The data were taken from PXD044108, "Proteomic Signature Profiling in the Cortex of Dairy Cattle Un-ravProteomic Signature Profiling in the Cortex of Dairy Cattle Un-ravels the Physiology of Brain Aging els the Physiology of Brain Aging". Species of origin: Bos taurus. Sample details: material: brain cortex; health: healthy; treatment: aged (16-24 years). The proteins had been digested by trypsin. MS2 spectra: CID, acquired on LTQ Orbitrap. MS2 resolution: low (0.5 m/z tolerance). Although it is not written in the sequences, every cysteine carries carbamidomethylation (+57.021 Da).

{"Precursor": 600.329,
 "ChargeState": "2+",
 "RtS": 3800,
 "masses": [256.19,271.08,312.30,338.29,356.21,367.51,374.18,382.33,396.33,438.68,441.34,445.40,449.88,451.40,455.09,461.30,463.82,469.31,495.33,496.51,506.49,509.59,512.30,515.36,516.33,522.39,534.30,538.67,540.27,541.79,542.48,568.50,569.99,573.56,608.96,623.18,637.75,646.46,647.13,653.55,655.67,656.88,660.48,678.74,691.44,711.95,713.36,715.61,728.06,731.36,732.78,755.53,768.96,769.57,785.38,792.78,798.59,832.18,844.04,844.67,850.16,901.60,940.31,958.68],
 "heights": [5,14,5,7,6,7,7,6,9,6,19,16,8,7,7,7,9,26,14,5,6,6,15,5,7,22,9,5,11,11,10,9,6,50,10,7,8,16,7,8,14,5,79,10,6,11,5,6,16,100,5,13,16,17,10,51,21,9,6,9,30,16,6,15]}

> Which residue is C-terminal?
That is arginine (R).

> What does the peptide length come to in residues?
The peptide is 14 residues long.

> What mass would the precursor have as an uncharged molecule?
Taking the proton mass 1.00728 off the m/z and then multiplying by 2 gives 1198.643 Da.

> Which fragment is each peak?
m/z 374.18: y3 +AQR
m/z 445.40: y4 +A
m/z 516.33: y5 +A
m/z 573.56: y6 +G
m/z 660.48: y7 +S
m/z 731.36: y8 +A
m/z 844.67: y9 +L
m/z 901.60: y10 +G
m/z 958.68: y11 +G
m/z 515.36: y12^2+ +A
m/z 469.31: b6
m/z 540.27: b7 +A
m/z 755.53: b10 +SGA
m/z 338.29: b5-H2O
m/z 522.39: b7-H2O
m/z 441.34: a6

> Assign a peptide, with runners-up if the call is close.
LGAGGLASGAAAQR
Confidence in the match: 0.99

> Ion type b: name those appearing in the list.
b6, b7 and b10.

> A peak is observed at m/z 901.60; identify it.
The peak at m/z 901.60 is y10: the last 10 residues (GLASGAAAQR), charge 1+.